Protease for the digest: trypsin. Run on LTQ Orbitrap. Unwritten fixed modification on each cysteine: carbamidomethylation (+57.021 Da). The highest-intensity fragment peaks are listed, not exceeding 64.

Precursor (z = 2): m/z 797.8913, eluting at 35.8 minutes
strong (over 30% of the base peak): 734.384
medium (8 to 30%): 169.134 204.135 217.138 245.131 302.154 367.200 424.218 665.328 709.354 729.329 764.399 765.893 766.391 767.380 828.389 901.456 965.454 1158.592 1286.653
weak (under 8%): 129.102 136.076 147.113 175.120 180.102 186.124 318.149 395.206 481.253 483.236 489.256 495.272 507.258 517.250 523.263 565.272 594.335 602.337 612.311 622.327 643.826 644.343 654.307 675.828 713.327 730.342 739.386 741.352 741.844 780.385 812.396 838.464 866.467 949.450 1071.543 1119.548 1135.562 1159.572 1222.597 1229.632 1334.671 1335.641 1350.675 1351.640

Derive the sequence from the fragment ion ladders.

The neutral mass calculated from the precursor m/z 797.8913 and charge 2+ is 1593.768 Da.

y ions, from the C-terminus, starting at water plus a proton (19.018):
y1 147.113: +128.095 = K
y2 204.135: +57.022 = G
y3 367.200: +163.065 = Y
y4 424.218: +57.018 = G
y(n) 729.329: +305.111 = residues left unassigned
y(n) 828.389: +99.060 = V
y(n) 965.454: +137.065 = H
y(n) 1135.562: +170.108 = a gap that may be A + V, or G + L/I (this step gives no order)
y(n) 1222.597: +87.035 = S
Gap from the last y ion to MH+: 372.18 = a gap consistent with W + W

Start at 1.007 (a proton) and follow the b series from the N-terminus:
b2 245.131: +244.124 = a gap that may be F + P, or L/I + M (this step gives no order)
b3 302.154: +57.023 = G
b(n) 517.250: +215.096 = a gap that may be N + T, or Q + S (this step gives no order)
b(n) 767.380: +250.130 = a gap that may be H + L/I (this step gives no order)
b(n) 866.467: +99.087 = V

Joining the ladders at b 302.154 and y 1222.597: 71.03 = A
Joining the ladders at b 517.250 and y 1135.562: 57.03 = G
Joining the ladders at b 517.250 and y 965.454: 113.08 = L/I

These singly charged ions give only part of the sequence: <244.124>GASGLHV<305.111>GYGK. Leu and Ile weigh the same, so both are written L.

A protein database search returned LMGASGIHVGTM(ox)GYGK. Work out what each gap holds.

LM accounts for the 244.124 gap (calc. 244.125).
GTM(ox) accounts for the 305.111 gap (calc. 305.105).
Total: 1593.764 Da calculated, 1593.768 Da from the precursor.

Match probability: 99%
Assignments: y1-H2O at 129.102, imm. Y at 136.076, y1 at 147.113, y2-H2O at 186.124, y2 at 204.135, a2 at 217.138, b2 at 245.131, b3 at 302.154, y3 at 367.200, int. SGIH at 395.206, y4 at 424.218, y9++ at 483.236, y5-CH4SO at 507.258, b6 at 517.250, b7-H2O at 612.311, y14-CH4SO++ at 643.826, y7-CH4SO at 665.328, y14++ at 675.828, y15-CH4SO++ at 709.354, y7 at 729.329, y15++ at 741.352, y8-CH4SO at 764.399, prec-CH4SO++ at 765.893, prec-CH4SO++ M+1 at 766.391, b8 at 767.380, y8 at 828.389, a9 at 838.464, b9 at 866.467, y9-CH4SO at 901.456, y9 at 965.454, y11 at 1135.562, y12-CH4SO at 1158.592, y12 at 1222.597, y13-CH4SO at 1229.632, y14-CH4SO at 1286.653